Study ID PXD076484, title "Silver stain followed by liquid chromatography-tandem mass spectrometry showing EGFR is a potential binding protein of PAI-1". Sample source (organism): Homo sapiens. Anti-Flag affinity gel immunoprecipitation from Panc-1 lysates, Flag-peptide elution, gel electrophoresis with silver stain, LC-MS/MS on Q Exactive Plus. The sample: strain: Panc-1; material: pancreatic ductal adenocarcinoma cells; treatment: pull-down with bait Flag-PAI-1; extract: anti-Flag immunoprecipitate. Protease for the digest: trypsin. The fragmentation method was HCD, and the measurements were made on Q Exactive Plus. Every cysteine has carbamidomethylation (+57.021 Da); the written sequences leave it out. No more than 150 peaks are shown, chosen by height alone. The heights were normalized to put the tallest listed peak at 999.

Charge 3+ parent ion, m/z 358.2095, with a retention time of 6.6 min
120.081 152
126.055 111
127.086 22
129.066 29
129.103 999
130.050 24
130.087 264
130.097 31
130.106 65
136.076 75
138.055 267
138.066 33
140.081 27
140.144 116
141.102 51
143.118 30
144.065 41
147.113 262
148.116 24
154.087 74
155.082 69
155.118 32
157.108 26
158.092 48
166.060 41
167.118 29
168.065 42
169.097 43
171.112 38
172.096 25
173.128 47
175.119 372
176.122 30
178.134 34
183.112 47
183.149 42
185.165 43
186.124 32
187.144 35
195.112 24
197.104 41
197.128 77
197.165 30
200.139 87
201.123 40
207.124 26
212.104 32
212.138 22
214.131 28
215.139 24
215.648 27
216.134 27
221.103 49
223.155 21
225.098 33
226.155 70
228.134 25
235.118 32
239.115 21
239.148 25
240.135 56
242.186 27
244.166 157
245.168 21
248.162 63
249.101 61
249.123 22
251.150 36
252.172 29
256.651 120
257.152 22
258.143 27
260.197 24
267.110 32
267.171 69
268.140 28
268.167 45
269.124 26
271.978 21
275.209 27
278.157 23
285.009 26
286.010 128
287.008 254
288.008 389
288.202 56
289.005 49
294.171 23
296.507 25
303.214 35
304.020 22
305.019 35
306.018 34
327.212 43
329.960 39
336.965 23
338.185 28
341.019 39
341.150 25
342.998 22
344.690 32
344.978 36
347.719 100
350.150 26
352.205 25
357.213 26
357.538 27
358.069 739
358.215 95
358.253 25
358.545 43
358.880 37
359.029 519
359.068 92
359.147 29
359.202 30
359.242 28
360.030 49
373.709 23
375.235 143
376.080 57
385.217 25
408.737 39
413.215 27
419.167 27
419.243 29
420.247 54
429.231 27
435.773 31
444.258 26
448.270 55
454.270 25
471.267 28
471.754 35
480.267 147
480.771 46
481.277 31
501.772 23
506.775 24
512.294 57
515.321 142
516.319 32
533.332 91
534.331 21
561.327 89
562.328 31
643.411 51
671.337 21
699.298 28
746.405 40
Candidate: LGRPHHSIR
Confidence: 0.99
PTMs: none
Molecular formula: C46H77N19O11
Calculated mass: 1071.6050 Da
Mass error: +1.6 ppm
Share of listed intensity explained: 16%
Backbone bonds with an ion: 7 of 8
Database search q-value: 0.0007
Stretches of unproven order: P4-H5
Peaks accounted for: y1 175.119, y2 288.202, y3 375.235, y4 512.294, y4++ 256.651, y6 746.405, y6++ 373.709, y8++ 480.267, b2 171.112, b3 327.212, b5 561.327, y1-H2O 157.108, y1-NH3 158.092, y8-H2O++ 471.267, y8-NH3++ 471.754, a2 143.118, a5 533.332, parent-H2O+++ 352.205, y1 M+1 176.122, y4++ M+1 257.152, y8++ M+1 480.771, y8++ M+2 481.277, a5 M+1 534.331, b5 M+1 562.328